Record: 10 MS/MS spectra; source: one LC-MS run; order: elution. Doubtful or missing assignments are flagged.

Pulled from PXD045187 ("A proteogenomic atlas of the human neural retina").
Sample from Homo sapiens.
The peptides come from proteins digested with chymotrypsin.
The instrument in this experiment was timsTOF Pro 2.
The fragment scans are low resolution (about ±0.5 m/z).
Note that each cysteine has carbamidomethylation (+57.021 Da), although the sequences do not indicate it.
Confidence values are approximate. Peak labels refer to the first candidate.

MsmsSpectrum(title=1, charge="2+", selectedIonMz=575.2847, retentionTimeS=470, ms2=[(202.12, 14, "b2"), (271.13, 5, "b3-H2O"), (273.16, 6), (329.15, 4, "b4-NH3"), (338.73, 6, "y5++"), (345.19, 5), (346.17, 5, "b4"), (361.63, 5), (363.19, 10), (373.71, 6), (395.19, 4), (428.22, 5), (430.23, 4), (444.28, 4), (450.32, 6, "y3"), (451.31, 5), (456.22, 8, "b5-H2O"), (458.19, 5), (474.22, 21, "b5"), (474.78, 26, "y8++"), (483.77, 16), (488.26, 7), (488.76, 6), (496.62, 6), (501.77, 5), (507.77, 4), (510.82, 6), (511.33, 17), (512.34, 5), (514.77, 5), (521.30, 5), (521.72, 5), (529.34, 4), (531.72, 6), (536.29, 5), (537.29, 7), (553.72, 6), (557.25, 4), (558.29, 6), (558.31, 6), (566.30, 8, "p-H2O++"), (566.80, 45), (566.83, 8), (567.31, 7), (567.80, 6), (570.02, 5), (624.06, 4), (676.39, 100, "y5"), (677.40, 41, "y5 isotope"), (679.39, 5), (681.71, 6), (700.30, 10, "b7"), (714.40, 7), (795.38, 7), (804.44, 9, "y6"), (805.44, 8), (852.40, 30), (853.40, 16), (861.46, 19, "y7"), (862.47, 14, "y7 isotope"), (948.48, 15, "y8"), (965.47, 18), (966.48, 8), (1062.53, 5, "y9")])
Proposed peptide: SNSGQPERKF [high, 99%]
Modified residues: none; From protein: Ras GTPase-activating protein-binding protein 2 (G3BP2, Q9UN86); Measured neutral mass: 1148.555 Da

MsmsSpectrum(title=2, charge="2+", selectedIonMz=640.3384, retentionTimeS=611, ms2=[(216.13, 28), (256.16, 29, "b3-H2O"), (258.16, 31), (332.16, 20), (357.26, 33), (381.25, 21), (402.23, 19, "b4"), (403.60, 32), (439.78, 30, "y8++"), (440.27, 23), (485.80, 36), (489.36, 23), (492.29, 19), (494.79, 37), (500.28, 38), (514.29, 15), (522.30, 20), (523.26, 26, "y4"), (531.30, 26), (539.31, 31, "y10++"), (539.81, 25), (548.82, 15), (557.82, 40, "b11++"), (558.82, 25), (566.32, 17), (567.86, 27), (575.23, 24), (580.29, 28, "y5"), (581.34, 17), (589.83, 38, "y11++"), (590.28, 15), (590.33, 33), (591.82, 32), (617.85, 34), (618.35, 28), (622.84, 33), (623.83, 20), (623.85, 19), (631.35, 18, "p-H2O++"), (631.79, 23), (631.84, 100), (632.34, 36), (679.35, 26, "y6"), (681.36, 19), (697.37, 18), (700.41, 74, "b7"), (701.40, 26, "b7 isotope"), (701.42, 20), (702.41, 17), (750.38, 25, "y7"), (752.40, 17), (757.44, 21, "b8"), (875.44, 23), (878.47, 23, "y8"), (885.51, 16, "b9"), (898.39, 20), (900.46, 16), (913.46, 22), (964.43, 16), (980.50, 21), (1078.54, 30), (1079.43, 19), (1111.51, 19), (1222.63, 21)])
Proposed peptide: TTAQKAVGKDNF [fairly high, 90%]
Modified residues: none; From protein: Dihydropyrimidinase-related protein 4 (DPYSL4, O14531); Measured neutral mass: 1278.662 Da

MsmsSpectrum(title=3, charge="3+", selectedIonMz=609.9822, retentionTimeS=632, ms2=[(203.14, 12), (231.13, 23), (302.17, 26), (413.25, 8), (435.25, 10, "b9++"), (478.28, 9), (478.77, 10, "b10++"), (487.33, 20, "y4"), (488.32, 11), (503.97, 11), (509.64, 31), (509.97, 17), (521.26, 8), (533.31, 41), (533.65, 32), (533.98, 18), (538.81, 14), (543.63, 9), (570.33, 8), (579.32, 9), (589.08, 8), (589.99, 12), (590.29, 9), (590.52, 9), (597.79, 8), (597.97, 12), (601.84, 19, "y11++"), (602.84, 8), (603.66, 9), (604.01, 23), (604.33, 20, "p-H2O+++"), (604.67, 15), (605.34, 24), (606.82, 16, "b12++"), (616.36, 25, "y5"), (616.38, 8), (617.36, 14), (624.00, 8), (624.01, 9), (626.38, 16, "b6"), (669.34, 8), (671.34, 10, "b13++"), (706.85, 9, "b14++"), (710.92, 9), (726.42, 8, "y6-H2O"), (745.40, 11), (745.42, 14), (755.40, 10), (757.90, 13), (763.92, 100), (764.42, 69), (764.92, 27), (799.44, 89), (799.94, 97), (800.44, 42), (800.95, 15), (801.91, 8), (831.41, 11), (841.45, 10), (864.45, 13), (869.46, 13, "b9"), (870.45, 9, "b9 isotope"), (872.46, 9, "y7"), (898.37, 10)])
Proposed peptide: KAVQAQGGESQQEAQRL [fairly high, 90%]
Modified residues: none; From protein: Nuclear mitotic apparatus protein 1 (NUMA1, Q14980); Measured neutral mass: 1826.925 Da

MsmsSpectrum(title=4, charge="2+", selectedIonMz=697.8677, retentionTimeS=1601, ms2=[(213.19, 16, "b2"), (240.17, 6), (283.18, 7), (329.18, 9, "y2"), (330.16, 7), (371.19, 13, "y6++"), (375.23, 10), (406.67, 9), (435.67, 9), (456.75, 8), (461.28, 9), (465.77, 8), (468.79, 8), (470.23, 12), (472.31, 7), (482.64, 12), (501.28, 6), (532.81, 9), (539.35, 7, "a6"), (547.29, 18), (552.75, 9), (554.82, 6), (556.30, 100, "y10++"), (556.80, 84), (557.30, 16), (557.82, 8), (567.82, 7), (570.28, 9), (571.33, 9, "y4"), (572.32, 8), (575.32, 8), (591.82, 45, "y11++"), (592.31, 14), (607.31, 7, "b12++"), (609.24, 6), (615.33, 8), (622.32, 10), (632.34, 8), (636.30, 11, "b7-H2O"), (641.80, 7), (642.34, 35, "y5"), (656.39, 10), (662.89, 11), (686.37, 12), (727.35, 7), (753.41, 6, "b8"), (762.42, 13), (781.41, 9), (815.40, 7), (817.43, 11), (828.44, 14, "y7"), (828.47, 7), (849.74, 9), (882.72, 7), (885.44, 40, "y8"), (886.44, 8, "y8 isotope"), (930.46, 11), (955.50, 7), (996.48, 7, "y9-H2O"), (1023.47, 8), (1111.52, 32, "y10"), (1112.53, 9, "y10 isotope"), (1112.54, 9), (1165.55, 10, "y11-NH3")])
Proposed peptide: VLAPEGSVANKFY [high, 99%]
Modified residues: none; From protein: Ras GTPase-activating protein-binding protein 1 (G3BP1, Q13283); Measured neutral mass: 1393.721 Da

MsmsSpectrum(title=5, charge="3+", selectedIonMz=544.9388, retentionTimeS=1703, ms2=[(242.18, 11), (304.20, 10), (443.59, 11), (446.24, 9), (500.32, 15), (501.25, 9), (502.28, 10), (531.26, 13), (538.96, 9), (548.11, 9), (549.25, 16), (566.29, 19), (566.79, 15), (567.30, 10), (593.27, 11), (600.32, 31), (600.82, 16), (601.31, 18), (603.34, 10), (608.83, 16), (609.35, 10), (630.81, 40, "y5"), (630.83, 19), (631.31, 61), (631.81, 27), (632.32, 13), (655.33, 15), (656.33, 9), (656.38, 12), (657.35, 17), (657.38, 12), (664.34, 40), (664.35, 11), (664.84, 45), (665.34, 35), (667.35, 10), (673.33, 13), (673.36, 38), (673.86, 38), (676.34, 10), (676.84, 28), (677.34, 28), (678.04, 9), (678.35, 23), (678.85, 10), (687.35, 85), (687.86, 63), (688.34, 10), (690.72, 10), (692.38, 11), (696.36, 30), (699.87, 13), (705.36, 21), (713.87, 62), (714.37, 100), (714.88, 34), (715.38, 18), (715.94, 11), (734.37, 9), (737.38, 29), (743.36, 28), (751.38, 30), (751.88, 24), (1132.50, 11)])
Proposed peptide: KDEEKMELQEIQL [medium, 65%] / KDEEKMEIQEIQL [very low, 25%]
I/L variants: identical fragment masses.
Measured neutral mass: 1631.795 Da

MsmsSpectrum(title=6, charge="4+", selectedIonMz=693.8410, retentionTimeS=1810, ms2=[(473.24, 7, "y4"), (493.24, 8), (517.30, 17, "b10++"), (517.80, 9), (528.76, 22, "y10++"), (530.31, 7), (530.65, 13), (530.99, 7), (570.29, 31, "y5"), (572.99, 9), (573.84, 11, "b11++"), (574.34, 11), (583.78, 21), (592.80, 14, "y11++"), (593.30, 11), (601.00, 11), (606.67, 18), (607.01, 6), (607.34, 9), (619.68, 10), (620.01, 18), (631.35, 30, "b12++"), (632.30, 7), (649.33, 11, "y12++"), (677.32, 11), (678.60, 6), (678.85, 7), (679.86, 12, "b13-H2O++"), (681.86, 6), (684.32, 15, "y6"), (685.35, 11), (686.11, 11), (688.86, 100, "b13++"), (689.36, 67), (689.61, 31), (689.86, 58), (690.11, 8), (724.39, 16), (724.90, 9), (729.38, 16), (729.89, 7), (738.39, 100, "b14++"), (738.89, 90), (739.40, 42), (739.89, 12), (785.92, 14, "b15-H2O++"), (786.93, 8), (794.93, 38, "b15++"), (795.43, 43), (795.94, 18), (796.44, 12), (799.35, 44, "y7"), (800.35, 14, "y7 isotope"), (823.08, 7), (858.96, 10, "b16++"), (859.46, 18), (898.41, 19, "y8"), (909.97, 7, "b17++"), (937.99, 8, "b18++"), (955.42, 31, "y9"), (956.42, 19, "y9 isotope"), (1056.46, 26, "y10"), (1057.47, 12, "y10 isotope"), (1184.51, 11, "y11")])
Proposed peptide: RAKSTPSGFTLDDVIQTGVDNPGHPY [high, 99%]
Modified residues: none; From protein: Creatine kinase B-type (CKB, P12277); Measured neutral mass: 2771.335 Da

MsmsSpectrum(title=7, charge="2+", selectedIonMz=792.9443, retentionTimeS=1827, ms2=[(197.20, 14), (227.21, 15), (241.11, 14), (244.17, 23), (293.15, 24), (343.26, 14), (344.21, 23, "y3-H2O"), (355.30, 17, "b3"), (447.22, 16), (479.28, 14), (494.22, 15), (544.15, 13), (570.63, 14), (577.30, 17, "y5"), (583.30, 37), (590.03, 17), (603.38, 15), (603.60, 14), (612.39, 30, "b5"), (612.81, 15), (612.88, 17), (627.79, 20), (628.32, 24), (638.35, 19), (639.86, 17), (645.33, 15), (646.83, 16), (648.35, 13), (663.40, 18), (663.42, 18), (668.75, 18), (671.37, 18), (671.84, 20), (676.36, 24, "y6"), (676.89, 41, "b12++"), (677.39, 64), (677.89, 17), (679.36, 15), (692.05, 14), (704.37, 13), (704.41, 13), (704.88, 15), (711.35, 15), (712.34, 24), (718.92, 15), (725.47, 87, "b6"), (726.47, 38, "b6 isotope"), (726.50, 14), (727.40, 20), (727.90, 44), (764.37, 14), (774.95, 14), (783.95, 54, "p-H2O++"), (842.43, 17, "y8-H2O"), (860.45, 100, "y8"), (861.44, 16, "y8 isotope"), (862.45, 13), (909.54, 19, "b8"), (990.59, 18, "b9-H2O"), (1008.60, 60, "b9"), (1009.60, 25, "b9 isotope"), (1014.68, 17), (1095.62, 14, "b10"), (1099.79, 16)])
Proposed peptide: KILQELPSVSQETL [high, 99%]
Modified residues: none; From protein: Protein IWS1 homolog (IWS1, Q96ST2); Measured neutral mass: 1583.874 Da

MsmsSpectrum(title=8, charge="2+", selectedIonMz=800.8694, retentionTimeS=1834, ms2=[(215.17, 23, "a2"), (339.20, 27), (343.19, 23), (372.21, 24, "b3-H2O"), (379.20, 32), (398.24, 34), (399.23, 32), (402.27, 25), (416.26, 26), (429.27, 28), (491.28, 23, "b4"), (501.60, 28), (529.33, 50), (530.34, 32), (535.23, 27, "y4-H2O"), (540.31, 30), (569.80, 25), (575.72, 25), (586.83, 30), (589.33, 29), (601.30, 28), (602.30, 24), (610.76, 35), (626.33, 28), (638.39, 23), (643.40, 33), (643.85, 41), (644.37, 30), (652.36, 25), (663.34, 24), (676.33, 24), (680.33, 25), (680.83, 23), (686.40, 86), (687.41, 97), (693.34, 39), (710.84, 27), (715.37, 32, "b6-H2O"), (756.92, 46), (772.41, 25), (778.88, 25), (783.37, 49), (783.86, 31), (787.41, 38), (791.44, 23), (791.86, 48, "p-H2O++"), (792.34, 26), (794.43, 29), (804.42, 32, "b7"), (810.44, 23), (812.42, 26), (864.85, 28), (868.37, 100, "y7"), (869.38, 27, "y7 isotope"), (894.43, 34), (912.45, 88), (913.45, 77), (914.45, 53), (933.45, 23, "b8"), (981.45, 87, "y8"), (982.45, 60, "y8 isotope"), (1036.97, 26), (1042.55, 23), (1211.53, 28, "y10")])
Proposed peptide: ELFTELAEDKENY [high, 99%]
Modified residues: none; From protein: Heat shock protein HSP 90-alpha (HSP90AA1, P07900); Measured neutral mass: 1599.724 Da

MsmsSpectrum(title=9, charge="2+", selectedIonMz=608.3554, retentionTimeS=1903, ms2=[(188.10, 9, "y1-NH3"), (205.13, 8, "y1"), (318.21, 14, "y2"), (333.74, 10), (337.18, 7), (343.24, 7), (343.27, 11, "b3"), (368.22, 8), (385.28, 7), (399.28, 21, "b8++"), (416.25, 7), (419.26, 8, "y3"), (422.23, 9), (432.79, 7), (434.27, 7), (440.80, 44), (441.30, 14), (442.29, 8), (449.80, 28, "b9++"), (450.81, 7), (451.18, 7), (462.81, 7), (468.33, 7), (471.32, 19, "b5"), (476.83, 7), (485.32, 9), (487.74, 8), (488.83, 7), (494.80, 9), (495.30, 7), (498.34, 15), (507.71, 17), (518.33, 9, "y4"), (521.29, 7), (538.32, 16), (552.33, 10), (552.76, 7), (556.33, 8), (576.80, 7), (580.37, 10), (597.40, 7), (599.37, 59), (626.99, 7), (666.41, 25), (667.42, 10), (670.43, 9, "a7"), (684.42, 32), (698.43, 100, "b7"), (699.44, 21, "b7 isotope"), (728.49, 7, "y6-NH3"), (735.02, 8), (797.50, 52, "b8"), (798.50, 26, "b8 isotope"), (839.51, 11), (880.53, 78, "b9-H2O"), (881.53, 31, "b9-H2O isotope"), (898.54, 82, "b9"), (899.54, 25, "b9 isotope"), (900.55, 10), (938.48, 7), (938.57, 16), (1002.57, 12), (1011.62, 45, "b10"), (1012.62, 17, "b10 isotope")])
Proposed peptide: TLKAGQVVTIW [fairly high, 90%] / VLKAGQTVTIW [very low, 5%]
Another sequence also explains some of the peaks.
Modified residues: none; From protein: Prelamin-A/C (LMNA, P02545); Measured neutral mass: 1214.696 Da

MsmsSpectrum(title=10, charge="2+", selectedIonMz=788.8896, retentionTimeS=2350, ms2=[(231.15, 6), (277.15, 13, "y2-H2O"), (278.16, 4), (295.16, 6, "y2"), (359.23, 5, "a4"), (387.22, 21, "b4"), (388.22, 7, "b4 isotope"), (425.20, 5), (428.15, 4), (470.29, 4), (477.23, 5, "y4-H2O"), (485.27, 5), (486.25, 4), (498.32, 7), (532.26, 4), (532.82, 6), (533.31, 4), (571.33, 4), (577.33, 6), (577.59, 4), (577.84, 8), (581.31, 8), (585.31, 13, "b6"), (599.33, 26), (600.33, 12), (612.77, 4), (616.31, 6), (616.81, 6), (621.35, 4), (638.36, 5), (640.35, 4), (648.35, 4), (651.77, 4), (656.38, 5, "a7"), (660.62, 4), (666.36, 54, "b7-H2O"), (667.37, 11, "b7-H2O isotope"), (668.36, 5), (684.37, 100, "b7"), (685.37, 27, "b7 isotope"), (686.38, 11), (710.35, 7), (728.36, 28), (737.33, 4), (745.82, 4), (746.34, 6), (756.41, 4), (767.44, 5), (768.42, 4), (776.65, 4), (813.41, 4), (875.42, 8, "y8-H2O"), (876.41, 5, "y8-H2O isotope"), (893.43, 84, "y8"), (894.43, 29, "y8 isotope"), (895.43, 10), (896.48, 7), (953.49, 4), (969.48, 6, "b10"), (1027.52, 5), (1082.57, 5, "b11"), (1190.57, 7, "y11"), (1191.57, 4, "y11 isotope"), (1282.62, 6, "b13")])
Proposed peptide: SIGEPTVPSTLAEEF [fairly high, 90%]
Modified residues: none; From protein: Hydroxyacylglutathione hydrolase, mitochondrial (HAGH, Q16775); Measured neutral mass: 1575.765 Da